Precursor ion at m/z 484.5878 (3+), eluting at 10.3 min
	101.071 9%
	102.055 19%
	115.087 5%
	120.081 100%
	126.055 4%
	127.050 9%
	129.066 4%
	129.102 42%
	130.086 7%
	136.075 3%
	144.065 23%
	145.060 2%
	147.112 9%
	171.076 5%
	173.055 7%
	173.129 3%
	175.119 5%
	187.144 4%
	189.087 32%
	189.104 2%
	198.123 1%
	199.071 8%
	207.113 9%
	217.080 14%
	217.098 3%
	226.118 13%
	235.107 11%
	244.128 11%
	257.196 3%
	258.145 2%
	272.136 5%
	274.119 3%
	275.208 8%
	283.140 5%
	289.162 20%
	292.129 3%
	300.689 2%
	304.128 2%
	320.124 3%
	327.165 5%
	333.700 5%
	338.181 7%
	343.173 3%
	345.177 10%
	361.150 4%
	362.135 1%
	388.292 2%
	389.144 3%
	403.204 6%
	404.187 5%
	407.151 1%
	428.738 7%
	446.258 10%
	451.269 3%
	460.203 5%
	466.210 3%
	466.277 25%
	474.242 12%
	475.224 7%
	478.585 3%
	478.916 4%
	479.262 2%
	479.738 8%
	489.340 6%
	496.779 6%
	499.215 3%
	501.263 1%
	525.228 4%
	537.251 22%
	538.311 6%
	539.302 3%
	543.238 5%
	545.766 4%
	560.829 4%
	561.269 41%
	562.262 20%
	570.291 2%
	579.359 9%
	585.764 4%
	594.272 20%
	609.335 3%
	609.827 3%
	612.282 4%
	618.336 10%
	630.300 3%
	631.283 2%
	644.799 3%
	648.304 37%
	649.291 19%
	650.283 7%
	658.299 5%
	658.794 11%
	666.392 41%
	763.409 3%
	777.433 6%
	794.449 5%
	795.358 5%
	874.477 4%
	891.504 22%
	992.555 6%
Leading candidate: DTDKTPQSIYRK, 99%
Intensity explained: 35% | Cleavages seen: 9 of 11 | Protein: Cilia- and flagella-associated protein 107 (CFAP107, Q8N1D5) | Residues: 41-52 | Species: Homo sapiens | Neutral mass: 1450.742 Da
Peak annotations: 147.112 = y1, 466.277 = y3, 579.359 = y4, 666.392 = y5, 333.700 = y5^2, 794.449 = y6, 891.504 = y7, 446.258 = y7^2, 992.555 = y8, 496.779 = y8^2, 560.829 = y9^2, 618.336 = y10^2, 217.080 = b2, 460.203 = b4, 658.299 = b6, 129.102 = y1-H2O, 130.086 = y1-NH3, 777.433 = y6-NH3, 874.477 = y7-NH3, 609.335 = y10-H2O^2, 609.827 = y10-NH3^2, 199.071 = b2-H2O, 543.238 = b5-H2O, 189.087 = a2, 478.585 = prec-H2O^3, 478.916 = prec-NH3^3, 327.165 = internal-TPQ, 345.177 = internal-TDK, 101.071 = imm. Q, 136.075 = imm. Y

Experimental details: The sample material stems from Homo sapiens. Conditions of this sample: material: ejaculated spermatozoa. The proteins were cleaved with trypsin. Ion dissociation was performed by HCD.